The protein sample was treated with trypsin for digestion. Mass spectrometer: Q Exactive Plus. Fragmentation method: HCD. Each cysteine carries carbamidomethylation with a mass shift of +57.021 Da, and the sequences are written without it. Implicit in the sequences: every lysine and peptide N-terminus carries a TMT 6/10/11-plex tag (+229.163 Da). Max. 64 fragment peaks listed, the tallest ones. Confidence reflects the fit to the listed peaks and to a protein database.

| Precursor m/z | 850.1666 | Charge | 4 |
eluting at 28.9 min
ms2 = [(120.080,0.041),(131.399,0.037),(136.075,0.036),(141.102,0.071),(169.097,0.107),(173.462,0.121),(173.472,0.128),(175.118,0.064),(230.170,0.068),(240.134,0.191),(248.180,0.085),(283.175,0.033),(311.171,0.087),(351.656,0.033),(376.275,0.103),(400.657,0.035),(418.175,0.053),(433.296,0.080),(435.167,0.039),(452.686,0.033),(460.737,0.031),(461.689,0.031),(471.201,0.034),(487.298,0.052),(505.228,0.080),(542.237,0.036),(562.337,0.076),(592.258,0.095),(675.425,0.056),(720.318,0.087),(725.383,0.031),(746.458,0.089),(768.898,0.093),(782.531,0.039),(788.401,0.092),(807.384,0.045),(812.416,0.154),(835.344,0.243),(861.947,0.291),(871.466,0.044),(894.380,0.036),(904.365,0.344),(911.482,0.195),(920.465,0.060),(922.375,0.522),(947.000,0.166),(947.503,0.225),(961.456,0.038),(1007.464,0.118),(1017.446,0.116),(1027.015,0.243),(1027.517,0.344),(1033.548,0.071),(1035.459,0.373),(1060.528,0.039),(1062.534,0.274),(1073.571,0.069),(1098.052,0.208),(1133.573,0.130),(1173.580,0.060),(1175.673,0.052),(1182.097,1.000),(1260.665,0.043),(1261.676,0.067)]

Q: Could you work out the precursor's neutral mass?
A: Applying (m/z − 1.00728) × 4 yields 3396.637 Da.

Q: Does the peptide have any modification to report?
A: No reportable modification.

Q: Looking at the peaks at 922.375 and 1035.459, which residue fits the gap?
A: The match is leucine or isoleucine (L/I): gap 113.084, residue mass 113.084.

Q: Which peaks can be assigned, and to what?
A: 175.118 = y1, 487.298 = y4, 1073.571 = y9, 725.383 = y12++, 768.898 = y13++, 812.416 = y14++, 861.947 = y15++, 911.482 = y16++, 947.000 = y17++, 1027.015 = y18++, 1062.534 = y19++, 1098.052 = y20++, 1133.573 = y21++, 1182.097 = y22++, 788.401 = y22+++, 505.228 = b2, 592.258 = b3, 720.318 = b4, 835.344 = b5, 922.375 = b6, 1035.459 = b7, 1173.580 = y22-NH3++, 904.365 = b6-H2O, 1017.446 = b7-H2O, 894.380 = a6, 1007.464 = a7, 141.102 = int(PA-CO), 169.097 = int(PA), 240.134 = int(PAA), 311.171 = int(PNV), 471.201 = int(PAAAC), 542.237 = int(PAAACA), 120.080 = F immonium, 136.075 = Y immonium, 230.170 = intact tag, 947.503 = y17++ iso1, 1027.517 = y18++ iso1

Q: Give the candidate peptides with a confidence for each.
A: CDSQDSIPAAACAVVSSGYRPNVFEQAIR, 99%

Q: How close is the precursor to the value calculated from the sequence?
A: The theoretical value, m/z 850.1671, yields a relative error of -0.6 ppm.

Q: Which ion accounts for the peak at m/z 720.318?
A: Peak at m/z 720.318, assigned b4: the first 4 residues (CDSQ), charge 1+.

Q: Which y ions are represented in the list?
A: y1, y4, y9, y12, y13, y14, y15, y16, y17, y18, y19, y20, y21 and y22.

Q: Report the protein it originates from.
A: Copper transport protein (CTHT_0071990, G0SFS9, Chaetomium thermophilum), residues 103 to 131.